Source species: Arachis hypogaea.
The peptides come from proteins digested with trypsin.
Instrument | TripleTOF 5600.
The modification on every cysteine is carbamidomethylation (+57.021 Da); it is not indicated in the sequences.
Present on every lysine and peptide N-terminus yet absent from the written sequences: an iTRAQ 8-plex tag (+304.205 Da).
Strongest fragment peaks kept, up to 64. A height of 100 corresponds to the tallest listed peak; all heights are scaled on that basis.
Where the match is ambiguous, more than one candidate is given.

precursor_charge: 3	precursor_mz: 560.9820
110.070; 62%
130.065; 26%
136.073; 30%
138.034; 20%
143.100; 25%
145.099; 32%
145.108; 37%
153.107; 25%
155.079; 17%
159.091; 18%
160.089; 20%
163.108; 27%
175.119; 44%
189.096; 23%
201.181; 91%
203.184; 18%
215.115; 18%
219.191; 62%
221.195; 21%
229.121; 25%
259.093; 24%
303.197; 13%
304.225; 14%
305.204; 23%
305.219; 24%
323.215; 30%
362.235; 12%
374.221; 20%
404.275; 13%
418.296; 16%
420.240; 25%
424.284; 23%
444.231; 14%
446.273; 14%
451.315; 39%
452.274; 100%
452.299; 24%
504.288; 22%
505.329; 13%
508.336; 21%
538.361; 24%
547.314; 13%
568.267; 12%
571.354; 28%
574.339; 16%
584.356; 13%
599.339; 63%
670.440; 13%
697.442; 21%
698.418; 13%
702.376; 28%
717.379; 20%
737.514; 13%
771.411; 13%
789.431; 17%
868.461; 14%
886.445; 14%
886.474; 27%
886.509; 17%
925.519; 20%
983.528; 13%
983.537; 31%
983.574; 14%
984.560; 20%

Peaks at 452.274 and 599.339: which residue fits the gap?
The peaks are 147.065 apart, matching phenylalanine (F) with residue mass 147.068.

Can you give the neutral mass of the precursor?
Subtract 1.00728 from the m/z and multiply the result by 3: 1679.924 Da.

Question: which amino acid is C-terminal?
A = alanine.

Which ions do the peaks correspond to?
ion	m/z
y4+	446.273
y5+ +Q	574.339
y6+ +Q	702.376
y7+ +S	789.431
y8+ +P	886.474
y9+ +P	983.528
b1+ +F	452.274
b2+ +F	599.339
b3+ +V	698.418
y7-H2O+	771.411
y8-H2O+	868.461
a1+	424.284
a2+	571.354

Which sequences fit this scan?
FFVPPSQQSLRA (0.99)

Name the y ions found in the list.
y4, y5, y6, y7, y8 and y9.